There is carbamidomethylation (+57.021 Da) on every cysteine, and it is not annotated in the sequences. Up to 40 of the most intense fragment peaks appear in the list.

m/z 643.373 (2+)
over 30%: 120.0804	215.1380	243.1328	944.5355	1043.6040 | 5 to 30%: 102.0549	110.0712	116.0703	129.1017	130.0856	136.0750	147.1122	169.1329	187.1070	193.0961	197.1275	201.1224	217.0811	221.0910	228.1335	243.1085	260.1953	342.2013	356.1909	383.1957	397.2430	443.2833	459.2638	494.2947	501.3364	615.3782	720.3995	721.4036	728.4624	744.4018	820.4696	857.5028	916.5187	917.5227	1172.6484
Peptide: LEVSELNQLLK, 99%
Formula: C57H100N14O19
Calculated mass: 1284.7289 Da
Share of listed intensity explained: 62%
Protein match: 39S ribosomal protein L12, mitochondrial-like (LOC116304913, A0A6P8IX02)
Precursor neutral mass: 1284.731 Da
Cleavage: one end was not made by the enzyme
Stretches of unproven order: Q8-L9
Fragment ions: {"immonium E": 102.0549, "y1-H2O": 129.1017, "y1-NH3": 130.0856, "y1": 147.1122, "internal-VS": 187.1070, "a2": 215.1380, "internal-SE": 217.0811, "internal-LN": 228.1335, "internal-NQ": 243.1085, "b2": 243.1328, "y2": 260.1953, "b3": 342.2013, "internal-LNQ": 356.1909, "y4": 501.3364, "y5": 615.3782, "y6": 728.4624, "y7": 857.5028, "y8": 944.5355, "y9": 1043.6040, "y10": 1172.6484}

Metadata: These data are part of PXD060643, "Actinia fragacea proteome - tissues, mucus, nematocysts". The biological material was derived from Actinia fragacea. Sample conditions: extract: SDT buffer protein extract, trypsin digest. Peptides were produced with trypsin as the protease. The peptides were measured on Q Exactive HF.